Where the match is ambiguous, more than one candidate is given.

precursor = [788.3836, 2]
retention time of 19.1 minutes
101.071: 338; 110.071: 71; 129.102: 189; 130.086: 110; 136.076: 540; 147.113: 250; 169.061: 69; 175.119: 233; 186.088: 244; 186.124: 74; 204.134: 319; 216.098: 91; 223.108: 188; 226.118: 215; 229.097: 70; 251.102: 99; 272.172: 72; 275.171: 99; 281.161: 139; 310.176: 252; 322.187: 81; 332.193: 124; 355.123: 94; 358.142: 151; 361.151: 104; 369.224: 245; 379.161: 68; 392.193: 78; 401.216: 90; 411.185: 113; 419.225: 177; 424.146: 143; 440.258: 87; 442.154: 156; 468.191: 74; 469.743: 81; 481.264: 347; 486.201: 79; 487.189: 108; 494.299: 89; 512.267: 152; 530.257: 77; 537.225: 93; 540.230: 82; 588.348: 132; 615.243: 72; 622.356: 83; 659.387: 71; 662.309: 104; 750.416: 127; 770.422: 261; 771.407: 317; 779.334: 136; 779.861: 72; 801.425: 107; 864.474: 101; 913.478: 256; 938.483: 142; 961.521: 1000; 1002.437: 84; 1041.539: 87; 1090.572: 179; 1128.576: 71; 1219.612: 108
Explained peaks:
y1: 175.119
y2: 272.172
y3: 369.224
y4: 440.258
y8: 864.474
y9: 961.521
y9^2+: 481.264
y10: 1090.572
y11: 1219.612
b3: 226.118
b5: 486.201
b6: 615.243
b5-H2O: 468.191
a2: 101.071
PME internal: 358.142
PMEE internal: 487.189
Proposed peptide: AGPMEEPPQAQAPPR
Est. probability: 0.99
Formula: C67H106N20O22S
Mass error: +1.0 ppm
Bonds covered: 9 of 14
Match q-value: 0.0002
Source protein: Drebrin (DBN1, Q16643)
Residues: 398-412
Taxon: Homo sapiens
Neutral mass: 1574.753 Da
Termini: one end was not made by the enzyme
Order taken from the database: A1-P3, P8-Q11

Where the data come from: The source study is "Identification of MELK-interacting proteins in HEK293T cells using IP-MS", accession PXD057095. The sample was prepared from Homo sapiens. Sample conditions: strain: HEK293T; material: cell lysate; extract: anti-FLAG immunoprecipitate, 3×FLAG peptide eluate; time: 48 h after transfection. The digest was prepared with trypsin. The spectra come from Q Exactive HF, and fragmentation was by HCD.